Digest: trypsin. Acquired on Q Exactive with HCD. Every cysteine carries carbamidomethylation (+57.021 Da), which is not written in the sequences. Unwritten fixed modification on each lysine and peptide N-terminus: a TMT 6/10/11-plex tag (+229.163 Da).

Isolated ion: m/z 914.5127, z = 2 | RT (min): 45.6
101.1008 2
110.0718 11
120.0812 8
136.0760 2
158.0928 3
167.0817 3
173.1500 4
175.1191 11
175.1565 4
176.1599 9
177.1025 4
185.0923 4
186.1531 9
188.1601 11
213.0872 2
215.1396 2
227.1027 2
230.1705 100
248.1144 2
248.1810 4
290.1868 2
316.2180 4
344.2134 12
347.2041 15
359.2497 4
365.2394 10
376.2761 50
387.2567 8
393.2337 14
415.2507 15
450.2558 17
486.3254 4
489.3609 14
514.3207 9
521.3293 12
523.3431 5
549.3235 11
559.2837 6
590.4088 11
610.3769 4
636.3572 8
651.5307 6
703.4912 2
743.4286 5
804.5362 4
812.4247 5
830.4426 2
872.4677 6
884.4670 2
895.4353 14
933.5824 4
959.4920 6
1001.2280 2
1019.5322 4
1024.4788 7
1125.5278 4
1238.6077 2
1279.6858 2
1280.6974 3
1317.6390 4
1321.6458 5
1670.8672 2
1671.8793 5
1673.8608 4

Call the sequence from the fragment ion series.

Precursor m/z 914.5127 at 2+ works out to 1827.011 Da neutral mass.

y ladder, starting at 19.018 for water plus a proton, read from the C-terminus:
y1 376.2761: +357.2583 = K(+229.16)
y2 489.3609: +113.0848 = L/I
y3 590.4088: +101.0479 = T
y4 703.4912: +113.0824 = L/I
y5 804.5362: +101.0450 = T
y6 933.5824: +129.0462 = perhaps E
y? 1279.6858: +346.1034 = a gap that could be C(+57.02) + W
Remaining mass between the last y ion and MH+: 548.33 = a gap that could be R + Y, after taking off the terminal +229.16

Take a proton (1.007) as the start and read the b series from the N-terminus:
b1 393.2337: +392.2264 = Y with the terminal +229.16
b2 450.2558: +57.0221 = G
b3 549.3235: +99.0677 = V
b4 636.3572: +87.0337 = S
b? 895.4353: +259.0781 = residues left unassigned
b? 1024.4788: +129.0435 = perhaps E
b? 1125.5278: +101.0490 = T
b? 1238.6077: +113.0799 = L/I
From the final b ion to the whole peptide (MH+ minus water): 571.40 = residues left unassigned

Combined: YGVS[259.0781][129.0435]TLTLK. These steps give only the mass of each gap. Mass does not tell L from I, so L stands for either.

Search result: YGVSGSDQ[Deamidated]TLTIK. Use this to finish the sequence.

- GSD: calculated 259.080, observed 259.0781
- Q[Deamidated]: calculated 129.043, observed 129.0435
Calculated mass 1827.003 Da; observed 1827.011 Da.

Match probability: 0.99
Fragment annotation:
136.0760  Imm-Y
230.1705  cleaved tag
359.2497  y(1)-NH3
365.2394  a(1)
376.2761  y(1)
393.2337  b(1)
450.2558  b(2)
489.3609  y(2)
521.3293  a(3)
549.3235  b(3)
590.4088  y(3)
636.3572  b(4)
703.4912  y(4)
804.5362  y(5)
895.4353  b(7)
933.5824  y(6)
1024.4788  b(8)
1125.5278  b(9)
1238.6077  b(10)
1279.6858  y(10)
1321.6458  b(11)-H2O